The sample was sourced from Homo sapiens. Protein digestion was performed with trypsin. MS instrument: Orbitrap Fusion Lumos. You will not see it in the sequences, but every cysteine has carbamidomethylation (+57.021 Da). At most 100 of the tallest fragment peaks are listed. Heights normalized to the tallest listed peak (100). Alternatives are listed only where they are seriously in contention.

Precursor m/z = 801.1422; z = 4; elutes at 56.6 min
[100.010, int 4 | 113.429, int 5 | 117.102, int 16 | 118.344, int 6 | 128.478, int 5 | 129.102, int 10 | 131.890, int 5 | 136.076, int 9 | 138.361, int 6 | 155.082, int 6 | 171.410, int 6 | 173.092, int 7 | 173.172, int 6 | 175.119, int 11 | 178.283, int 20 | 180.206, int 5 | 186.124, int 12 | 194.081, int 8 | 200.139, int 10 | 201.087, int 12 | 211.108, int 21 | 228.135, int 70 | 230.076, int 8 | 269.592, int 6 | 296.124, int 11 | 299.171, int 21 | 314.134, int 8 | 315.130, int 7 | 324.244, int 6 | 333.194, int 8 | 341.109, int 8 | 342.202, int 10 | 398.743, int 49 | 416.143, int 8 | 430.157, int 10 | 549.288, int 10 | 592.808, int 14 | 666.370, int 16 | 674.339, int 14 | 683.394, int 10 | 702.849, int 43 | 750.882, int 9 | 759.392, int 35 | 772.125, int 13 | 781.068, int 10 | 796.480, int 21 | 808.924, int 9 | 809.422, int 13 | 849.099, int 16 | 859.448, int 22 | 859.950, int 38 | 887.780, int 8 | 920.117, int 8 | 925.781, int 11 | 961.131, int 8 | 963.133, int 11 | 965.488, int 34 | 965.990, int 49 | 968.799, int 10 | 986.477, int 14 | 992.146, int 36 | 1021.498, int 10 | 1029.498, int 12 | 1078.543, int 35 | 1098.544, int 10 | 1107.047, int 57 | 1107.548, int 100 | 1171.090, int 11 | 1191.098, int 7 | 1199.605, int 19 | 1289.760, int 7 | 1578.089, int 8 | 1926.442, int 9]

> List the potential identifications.
  VQAENDFGKGPEPESVIGYSGEDLPSAPRR	0.99

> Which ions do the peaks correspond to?
imm(Y) = 136.076, int(GP) = 155.082, int(AE-CO) = 173.092, y1 = 175.119, int(GK) = 186.124, a2 = 200.139, int(AE) = 201.087, b2-NH3 = 211.108, b2 = 228.135, int(ND) = 230.076, int(PES-H2O) = 296.124, b3 = 299.171, int(PES) = 314.134, int(AEN) = 315.130, y6-H2O 2+ = 333.194, y6 2+ = 342.202, y7 2+ = 398.743, int(AEND) = 430.157, y10 2+ = 549.288, y11 2+ = 592.808, y6-NH3 = 666.370, y12 2+ = 674.339, y6 = 683.394, y13 2+ = 702.849, y14-NH3 2+ = 750.882, y14 2+ = 759.392, y22 3+ = 781.068, y7 = 796.480, y15 2+ = 808.924, y15 2+ iso1 = 809.422, y24 3+ = 849.099, y18 2+ = 965.488, y18 2+ iso1 = 965.990, y28 3+ = 992.146, y19-NH3 2+ = 1021.498, y20 2+ = 1078.543, y21-NH3 2+ = 1098.544, y21 2+ = 1107.047, y21 2+ iso1 = 1107.548, y22 2+ = 1171.090, y23-NH3 2+ = 1191.098, y23 2+ = 1199.605

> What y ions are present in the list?
y1, y6, y7, y10, y11, y12, y13, y14, y15, y18, y20, y21, y22, y23, y24 and y28.

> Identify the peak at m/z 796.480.
At m/z 796.480: y7, corresponding to the last 7 residues (LPSAPRR), charge 1+.

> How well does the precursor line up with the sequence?
m/z (calc) = 801.1416; error = +0.7 ppm.

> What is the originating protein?
Isoform 4 of Neurofascin (NFASC, O94856-4), residues 801 to 830.